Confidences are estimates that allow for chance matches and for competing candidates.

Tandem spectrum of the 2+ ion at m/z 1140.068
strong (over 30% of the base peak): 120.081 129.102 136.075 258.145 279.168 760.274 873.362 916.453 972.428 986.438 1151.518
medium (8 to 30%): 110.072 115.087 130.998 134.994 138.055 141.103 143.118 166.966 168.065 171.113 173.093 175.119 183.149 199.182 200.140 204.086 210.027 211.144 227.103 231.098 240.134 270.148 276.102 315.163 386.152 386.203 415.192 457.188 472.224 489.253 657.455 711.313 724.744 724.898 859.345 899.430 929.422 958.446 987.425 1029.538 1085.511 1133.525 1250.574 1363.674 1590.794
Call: GISMGAATNILVGGGDKDDDIIF
Confidence in the match: 90%
Alternative assignments: none close
Theoretical neutral mass: 2278.1151 Da; Explained intensity: 35%; Source protein: V-type proton ATPase subunit D (LOC100824871, I1J2G8); Position in protein: 248-270; Species: Brachypodium distachyon; Precursor neutral mass: 2278.121 Da; Order not shown by the fragments: G1-I2, M4-T8, N9-I10, G13-I21, I22-F23
Interpreted peaks: 1151.52 is y11; 120.08 is F immonium; 258.15 is b3; 279.17 is y2; 916.45 is b10; 143.12 is a2; 240.13 is b3-H2O; 899.43 is b10-NH3; 171.11 is b2; 1250.57 is y12; 1363.67 is y13; 1590.79 is y15; 1133.53 is y11-H2O; 1029.54 is b11; 276.10 is int SMG

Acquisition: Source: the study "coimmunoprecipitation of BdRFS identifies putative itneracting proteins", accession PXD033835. This sample is of Brachypodium distachyon origin. The protease here was trypsin. The spectra were recorded on Q Exactive HF. The peak lists were processed by MaxQuant, which moves fragments of known charge to their 1+ m/z.